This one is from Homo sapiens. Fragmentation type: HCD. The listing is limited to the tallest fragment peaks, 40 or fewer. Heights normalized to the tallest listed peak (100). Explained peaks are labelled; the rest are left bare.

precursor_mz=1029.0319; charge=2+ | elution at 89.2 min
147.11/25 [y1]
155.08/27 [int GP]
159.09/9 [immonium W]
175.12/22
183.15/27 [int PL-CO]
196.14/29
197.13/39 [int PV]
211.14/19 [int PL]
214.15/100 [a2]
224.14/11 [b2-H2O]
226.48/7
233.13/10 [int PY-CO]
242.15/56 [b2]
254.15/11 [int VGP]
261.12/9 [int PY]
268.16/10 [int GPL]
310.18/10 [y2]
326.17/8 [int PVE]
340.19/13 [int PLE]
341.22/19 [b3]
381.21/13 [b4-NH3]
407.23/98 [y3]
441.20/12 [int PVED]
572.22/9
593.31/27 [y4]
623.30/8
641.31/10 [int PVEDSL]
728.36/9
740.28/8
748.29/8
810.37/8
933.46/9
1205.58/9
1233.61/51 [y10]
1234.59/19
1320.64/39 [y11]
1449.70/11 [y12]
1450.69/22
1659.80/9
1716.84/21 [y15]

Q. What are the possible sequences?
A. QIVGPLESPVEDSLWPYK
Reliability: 0.99

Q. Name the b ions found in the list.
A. b2 and b3.